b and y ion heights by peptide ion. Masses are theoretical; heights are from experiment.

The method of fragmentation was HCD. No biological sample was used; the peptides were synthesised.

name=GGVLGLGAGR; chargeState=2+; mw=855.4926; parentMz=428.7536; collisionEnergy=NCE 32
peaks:
m_z:742.457 RelativeIntensity:19 label:y8+, m_z:682.388 RelativeIntensity:2 label:b9+
m_z:643.389 RelativeIntensity:100 label:y7+, m_z:530.305 RelativeIntensity:2 label:y6+
m_z:473.283 RelativeIntensity:43 label:y5+, m_z:384.224 RelativeIntensity:8 label:b5+
m_z:327.203 RelativeIntensity:1 label:b4+, m_z:322.198 RelativeIntensity:3 label:y7++
m_z:303.178 RelativeIntensity:1 label:y3+, m_z:237.145 RelativeIntensity:3 label:y5++
m_z:232.140 RelativeIntensity:3 label:y2+, m_z:214.119 RelativeIntensity:83 label:b3+
m_z:175.119 RelativeIntensity:73 label:y1+, m_z:115.050 RelativeIntensity:21 label:b2+

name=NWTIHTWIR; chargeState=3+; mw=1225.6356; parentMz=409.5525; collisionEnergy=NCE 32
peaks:
m_z:926.521 RelativeIntensity:7 label:y7+, m_z:825.473 RelativeIntensity:15 label:y6+
m_z:712.389 RelativeIntensity:53 label:y5+, m_z:575.330 RelativeIntensity:92 label:y4+
m_z:556.804 RelativeIntensity:11 label:y8++, m_z:526.769 RelativeIntensity:1 label:b8++
m_z:474.282 RelativeIntensity:42 label:y3+, m_z:463.764 RelativeIntensity:54 label:y7++
m_z:413.240 RelativeIntensity:16 label:y6++, m_z:402.177 RelativeIntensity:1 label:b3+
m_z:356.698 RelativeIntensity:100 label:y5++, m_z:301.130 RelativeIntensity:6 label:b2+
m_z:288.203 RelativeIntensity:38 label:y2+, m_z:237.645 RelativeIntensity:1 label:y3++
m_z:175.119 RelativeIntensity:41 label:y1+, m_z:144.605 RelativeIntensity:1 label:y2++

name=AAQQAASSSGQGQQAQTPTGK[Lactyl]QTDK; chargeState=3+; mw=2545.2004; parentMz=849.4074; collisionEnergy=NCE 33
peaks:
m_z:1246.627 RelativeIntensity:15 label:y11+, m_z:1175.590 RelativeIntensity:12 label:y10+
m_z:1047.532 RelativeIntensity:40 label:y9+, m_z:946.484 RelativeIntensity:100 label:y8+
m_z:849.431 RelativeIntensity:63 label:y7+, m_z:802.369 RelativeIntensity:7 label:b9+
m_z:748.384 RelativeIntensity:15 label:y6+, m_z:541.273 RelativeIntensity:16 label:b6+
m_z:491.246 RelativeIntensity:13 label:y4+, m_z:473.746 RelativeIntensity:13 label:y8++
m_z:470.236 RelativeIntensity:15 label:b5+, m_z:399.199 RelativeIntensity:14 label:b4+
m_z:363.187 RelativeIntensity:10 label:y3+, m_z:271.140 RelativeIntensity:24 label:b3+
m_z:147.113 RelativeIntensity:9 label:y1+, m_z:143.081 RelativeIntensity:10 label:b2+

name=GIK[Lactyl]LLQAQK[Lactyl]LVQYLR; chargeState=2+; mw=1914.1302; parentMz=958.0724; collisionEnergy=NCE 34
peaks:
m_z:1544.916 RelativeIntensity:41 label:y12+, m_z:1431.832 RelativeIntensity:69 label:y11+
m_z:1318.748 RelativeIntensity:95 label:y10+, m_z:1190.689 RelativeIntensity:78 label:y9+
m_z:1119.652 RelativeIntensity:49 label:y8+, m_z:991.594 RelativeIntensity:28 label:y7+
m_z:796.493 RelativeIntensity:8 label:b7+, m_z:791.477 RelativeIntensity:23 label:y6+
m_z:678.393 RelativeIntensity:22 label:y5+, m_z:597.397 RelativeIntensity:10 label:b5+
m_z:579.325 RelativeIntensity:26 label:y4+, m_z:484.313 RelativeIntensity:28 label:b4+
m_z:451.266 RelativeIntensity:18 label:y3+, m_z:371.229 RelativeIntensity:100 label:b3+
m_z:288.203 RelativeIntensity:10 label:y2+, m_z:175.119 RelativeIntensity:51 label:y1+
m_z:171.113 RelativeIntensity:10 label:b2+

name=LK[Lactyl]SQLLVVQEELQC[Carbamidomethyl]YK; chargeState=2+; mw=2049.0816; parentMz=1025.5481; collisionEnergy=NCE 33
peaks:
m_z:642.382 RelativeIntensity:23 label:b5+, m_z:529.298 RelativeIntensity:34 label:b4+
m_z:401.239 RelativeIntensity:20 label:b3+, m_z:314.207 RelativeIntensity:100 label:b2+
m_z:310.176 RelativeIntensity:18 label:y2+, m_z:147.113 RelativeIntensity:49 label:y1+

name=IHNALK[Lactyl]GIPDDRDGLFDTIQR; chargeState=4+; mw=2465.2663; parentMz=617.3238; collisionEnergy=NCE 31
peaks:
m_z:1146.585 RelativeIntensity:1 label:b20++, m_z:1108.569 RelativeIntensity:1 label:y19++
m_z:1064.537 RelativeIntensity:1 label:y9+, m_z:1051.547 RelativeIntensity:1 label:y18++
m_z:975.489 RelativeIntensity:10 label:b17++, m_z:959.487 RelativeIntensity:4 label:y16++
m_z:949.510 RelativeIntensity:1 label:y8+, m_z:919.536 RelativeIntensity:5 label:b8+
m_z:859.429 RelativeIntensity:8 label:y15++, m_z:844.442 RelativeIntensity:1 label:b15++
m_z:830.918 RelativeIntensity:2 label:y14++, m_z:806.452 RelativeIntensity:29 label:b7+
m_z:787.900 RelativeIntensity:2 label:b14++, m_z:779.405 RelativeIntensity:4 label:y6+
m_z:774.376 RelativeIntensity:100 label:y13++, m_z:725.850 RelativeIntensity:7 label:y12++
m_z:701.367 RelativeIntensity:2 label:y18+++, m_z:668.336 RelativeIntensity:20 label:y11++
m_z:632.336 RelativeIntensity:8 label:y5+, m_z:610.823 RelativeIntensity:4 label:y10++
m_z:573.288 RelativeIntensity:5 label:y15+++, m_z:563.297 RelativeIntensity:1 label:b15+++
m_z:549.314 RelativeIntensity:11 label:b5+, m_z:517.309 RelativeIntensity:21 label:y4+
m_z:516.586 RelativeIntensity:4 label:y13+++, m_z:468.253 RelativeIntensity:1 label:b12+++
m_z:460.272 RelativeIntensity:2 label:b8++, m_z:436.230 RelativeIntensity:11 label:b4+
m_z:416.262 RelativeIntensity:6 label:y3+, m_z:403.730 RelativeIntensity:9 label:b7++
m_z:375.219 RelativeIntensity:1 label:b6++, m_z:365.193 RelativeIntensity:5 label:b3+
m_z:303.178 RelativeIntensity:6 label:y2+, m_z:275.161 RelativeIntensity:2 label:b5++
m_z:251.150 RelativeIntensity:5 label:b2+, m_z:208.634 RelativeIntensity:1 label:y3++
m_z:175.119 RelativeIntensity:14 label:y1+

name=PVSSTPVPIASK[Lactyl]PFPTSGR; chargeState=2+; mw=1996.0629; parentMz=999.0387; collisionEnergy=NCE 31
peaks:
m_z:1800.949 RelativeIntensity:11 label:y17+, m_z:1713.917 RelativeIntensity:5 label:y16+
m_z:1626.885 RelativeIntensity:18 label:y15+, m_z:1577.857 RelativeIntensity:8 label:b15+
m_z:1525.837 RelativeIntensity:46 label:y14+, m_z:1480.805 RelativeIntensity:5 label:b14+
m_z:1428.785 RelativeIntensity:22 label:y13+, m_z:1329.716 RelativeIntensity:87 label:y12+
m_z:1119.579 RelativeIntensity:7 label:y10+, m_z:1048.542 RelativeIntensity:7 label:y9+
m_z:1036.567 RelativeIntensity:2 label:b11+, m_z:961.510 RelativeIntensity:9 label:y8+
m_z:789.432 RelativeIntensity:27 label:b15++, m_z:761.394 RelativeIntensity:19 label:y7+
m_z:740.906 RelativeIntensity:5 label:b14++, m_z:714.896 RelativeIntensity:3 label:y13++
m_z:668.361 RelativeIntensity:3 label:b7+, m_z:665.362 RelativeIntensity:6 label:y12++
m_z:664.341 RelativeIntensity:6 label:y6+, m_z:569.293 RelativeIntensity:66 label:b6+
m_z:517.273 RelativeIntensity:23 label:y5+, m_z:472.240 RelativeIntensity:40 label:b5+
m_z:420.220 RelativeIntensity:2 label:y4+, m_z:371.193 RelativeIntensity:13 label:b4+
m_z:319.172 RelativeIntensity:3 label:y3+, m_z:284.160 RelativeIntensity:67 label:b3+
m_z:197.128 RelativeIntensity:100 label:b2+, m_z:175.119 RelativeIntensity:60 label:y1+

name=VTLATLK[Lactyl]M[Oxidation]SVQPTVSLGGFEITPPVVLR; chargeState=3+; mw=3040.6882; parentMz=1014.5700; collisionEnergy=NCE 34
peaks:
m_z:1782.016 RelativeIntensity:5 label:y17+, m_z:1583.916 RelativeIntensity:4 label:y15+
m_z:1484.847 RelativeIntensity:14 label:y14+, m_z:1397.815 RelativeIntensity:8 label:y13+
m_z:1284.731 RelativeIntensity:53 label:y12+, m_z:1260.687 RelativeIntensity:12 label:b11+
m_z:1227.710 RelativeIntensity:23 label:y11+, m_z:1170.688 RelativeIntensity:14 label:y10+
m_z:1132.628 RelativeIntensity:3 label:b10+, m_z:1033.560 RelativeIntensity:4 label:b9+
m_z:1023.620 RelativeIntensity:38 label:y9+, m_z:946.528 RelativeIntensity:7 label:b8+
m_z:894.577 RelativeIntensity:47 label:y8+, m_z:799.492 RelativeIntensity:7 label:b7+
m_z:781.493 RelativeIntensity:64 label:y7+, m_z:680.445 RelativeIntensity:100 label:y6+
m_z:599.376 RelativeIntensity:4 label:b6+, m_z:583.393 RelativeIntensity:6 label:y5+
m_z:486.292 RelativeIntensity:7 label:b5+, m_z:387.271 RelativeIntensity:10 label:y3+
m_z:385.245 RelativeIntensity:5 label:b4+, m_z:340.726 RelativeIntensity:5 label:y6++
m_z:314.207 RelativeIntensity:11 label:b3+, m_z:288.203 RelativeIntensity:7 label:y2+
m_z:201.123 RelativeIntensity:8 label:b2+, m_z:175.119 RelativeIntensity:17 label:y1+

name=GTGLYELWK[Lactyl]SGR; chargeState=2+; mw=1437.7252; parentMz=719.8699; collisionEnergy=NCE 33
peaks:
m_z:1280.663 RelativeIntensity:13 label:y10+, m_z:1223.642 RelativeIntensity:6 label:y9+
m_z:1110.558 RelativeIntensity:100 label:y8+, m_z:947.495 RelativeIntensity:82 label:y7+
m_z:818.452 RelativeIntensity:69 label:y6+, m_z:705.368 RelativeIntensity:85 label:y5+
m_z:519.289 RelativeIntensity:42 label:y4+, m_z:329.182 RelativeIntensity:10 label:b4+
m_z:319.172 RelativeIntensity:25 label:y3+, m_z:232.140 RelativeIntensity:21 label:y2+
m_z:216.098 RelativeIntensity:18 label:b3+, m_z:175.119 RelativeIntensity:54 label:y1+
m_z:159.076 RelativeIntensity:5 label:b2+

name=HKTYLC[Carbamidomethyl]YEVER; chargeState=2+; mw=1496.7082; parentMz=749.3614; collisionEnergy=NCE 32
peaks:
m_z:1232.562 RelativeIntensity:100 label:y9+, m_z:1131.514 RelativeIntensity:31 label:y8+
m_z:1095.493 RelativeIntensity:2 label:b8+, m_z:968.451 RelativeIntensity:30 label:y7+
m_z:855.367 RelativeIntensity:35 label:y6+, m_z:803.387 RelativeIntensity:1 label:b6+
m_z:695.336 RelativeIntensity:14 label:y5+, m_z:616.784 RelativeIntensity:1 label:y9++
m_z:566.261 RelativeIntensity:1 label:y8++, m_z:548.250 RelativeIntensity:2 label:b8++
m_z:532.273 RelativeIntensity:11 label:y4+, m_z:428.187 RelativeIntensity:1 label:y6++
m_z:403.230 RelativeIntensity:14 label:y3+, m_z:304.162 RelativeIntensity:6 label:y2+
m_z:175.119 RelativeIntensity:46 label:y1+

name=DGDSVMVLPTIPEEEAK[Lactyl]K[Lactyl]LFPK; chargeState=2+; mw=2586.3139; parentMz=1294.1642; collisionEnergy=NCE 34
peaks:
m_z:1884.036 RelativeIntensity:16 label:y15+, m_z:1770.952 RelativeIntensity:93 label:y14+
m_z:1459.768 RelativeIntensity:100 label:y11+, m_z:942.522 RelativeIntensity:12 label:y15++
m_z:817.376 RelativeIntensity:14 label:b8+, m_z:704.434 RelativeIntensity:18 label:y5+
m_z:704.292 RelativeIntensity:28 label:b7+, m_z:605.224 RelativeIntensity:59 label:b6+
m_z:474.183 RelativeIntensity:35 label:b5+, m_z:391.234 RelativeIntensity:11 label:y3+
m_z:375.115 RelativeIntensity:12 label:b4+, m_z:288.083 RelativeIntensity:15 label:b3+
m_z:244.166 RelativeIntensity:11 label:y2+, m_z:173.056 RelativeIntensity:13 label:b2+
m_z:147.113 RelativeIntensity:14 label:y1+

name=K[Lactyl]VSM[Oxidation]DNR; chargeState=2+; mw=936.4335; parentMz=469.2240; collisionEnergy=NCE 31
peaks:
m_z:763.329 RelativeIntensity:1 label:b6+, m_z:737.325 RelativeIntensity:18 label:y6+
m_z:649.286 RelativeIntensity:2 label:b5+, m_z:638.256 RelativeIntensity:100 label:y5+
m_z:551.224 RelativeIntensity:4 label:y4+, m_z:534.259 RelativeIntensity:1 label:b4+
m_z:404.189 RelativeIntensity:4 label:y3+, m_z:387.224 RelativeIntensity:2 label:b3+
m_z:319.632 RelativeIntensity:1 label:y5++, m_z:300.192 RelativeIntensity:18 label:b2+
m_z:289.162 RelativeIntensity:32 label:y2+, m_z:175.119 RelativeIntensity:3 label:y1+

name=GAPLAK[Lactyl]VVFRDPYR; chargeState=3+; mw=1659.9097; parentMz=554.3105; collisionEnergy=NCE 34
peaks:
m_z:766.933 RelativeIntensity:26 label:y12++, m_z:718.406 RelativeIntensity:75 label:y11++
m_z:662.375 RelativeIntensity:77 label:b12++, m_z:661.864 RelativeIntensity:99 label:y10++
m_z:626.346 RelativeIntensity:13 label:y9++, m_z:526.288 RelativeIntensity:6 label:y8++
m_z:435.235 RelativeIntensity:100 label:y3+, m_z:226.119 RelativeIntensity:5 label:b3+
m_z:175.119 RelativeIntensity:36 label:y1+, m_z:129.066 RelativeIntensity:8 label:b2+

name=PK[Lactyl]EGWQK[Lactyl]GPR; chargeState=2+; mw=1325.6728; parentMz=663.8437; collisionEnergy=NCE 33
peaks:
m_z:1229.627 RelativeIntensity:39 label:y9+, m_z:1055.516 RelativeIntensity:4 label:b8+
m_z:1029.511 RelativeIntensity:100 label:y8+, m_z:900.469 RelativeIntensity:66 label:y7+
m_z:843.447 RelativeIntensity:9 label:y6+, m_z:657.368 RelativeIntensity:16 label:y5+
m_z:529.309 RelativeIntensity:12 label:y4+, m_z:484.240 RelativeIntensity:6 label:b4+
m_z:427.219 RelativeIntensity:16 label:b3+, m_z:329.193 RelativeIntensity:22 label:y3+
m_z:329.188 RelativeIntensity:22 label:y5++, m_z:298.176 RelativeIntensity:42 label:b2+
m_z:272.172 RelativeIntensity:6 label:y2+, m_z:175.119 RelativeIntensity:30 label:y1+